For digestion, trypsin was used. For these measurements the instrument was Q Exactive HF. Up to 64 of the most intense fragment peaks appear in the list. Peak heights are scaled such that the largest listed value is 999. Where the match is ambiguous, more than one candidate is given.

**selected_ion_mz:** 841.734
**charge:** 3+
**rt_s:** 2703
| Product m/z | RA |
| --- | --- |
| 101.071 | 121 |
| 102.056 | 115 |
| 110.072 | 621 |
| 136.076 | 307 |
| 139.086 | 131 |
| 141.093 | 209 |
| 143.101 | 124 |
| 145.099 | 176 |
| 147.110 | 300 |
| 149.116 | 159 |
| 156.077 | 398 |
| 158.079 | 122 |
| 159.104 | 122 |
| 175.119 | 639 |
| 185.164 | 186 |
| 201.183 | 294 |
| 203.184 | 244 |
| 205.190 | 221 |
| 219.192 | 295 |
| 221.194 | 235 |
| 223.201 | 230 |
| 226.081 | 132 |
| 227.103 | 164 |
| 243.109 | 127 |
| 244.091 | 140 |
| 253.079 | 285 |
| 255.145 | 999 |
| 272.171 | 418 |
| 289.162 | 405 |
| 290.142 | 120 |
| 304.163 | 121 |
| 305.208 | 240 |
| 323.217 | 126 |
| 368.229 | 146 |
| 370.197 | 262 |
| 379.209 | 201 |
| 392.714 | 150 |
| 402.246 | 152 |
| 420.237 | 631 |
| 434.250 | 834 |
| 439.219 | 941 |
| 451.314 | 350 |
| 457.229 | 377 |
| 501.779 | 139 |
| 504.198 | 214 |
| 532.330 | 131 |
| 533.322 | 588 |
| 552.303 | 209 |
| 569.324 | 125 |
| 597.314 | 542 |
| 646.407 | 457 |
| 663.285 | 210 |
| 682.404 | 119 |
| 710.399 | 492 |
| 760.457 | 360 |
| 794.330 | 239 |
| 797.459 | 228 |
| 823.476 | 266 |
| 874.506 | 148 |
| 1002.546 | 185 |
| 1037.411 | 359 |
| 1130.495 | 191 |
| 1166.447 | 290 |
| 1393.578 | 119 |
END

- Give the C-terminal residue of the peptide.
  Arginine, R.

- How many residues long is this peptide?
  Peptide length = 18 residues.

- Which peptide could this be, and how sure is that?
  (itraq8)-DLLNNQQNLENEMNNMER (0.99)

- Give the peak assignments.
  - y1, 175.119
- y2, 304.163
- y5, 663.285
- y6, 794.330
- y8, 1037.411
- y9, 1166.447
- y11, 1393.578
- b1, 420.237
- b2, 533.322
- b3, 646.407
- b4, 760.457
- b5, 874.506
- b6, 1002.546
- imm Q, 101.071
- imm E, 102.056

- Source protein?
  Putative spectrin beta chain, non-erythrocytic 2 isoform X1 (C7M84_022168, A0A423U7J3), residues 1377 to 1394 (shared; other genes: 1).

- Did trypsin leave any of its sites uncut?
  No site was missed.

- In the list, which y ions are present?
  y1, y2, y5, y6, y8, y9 and y11.

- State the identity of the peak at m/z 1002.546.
  You are looking at b6 at m/z 1002.546, which corresponds to the first 6 residues (DLLNNQ), charge 1+.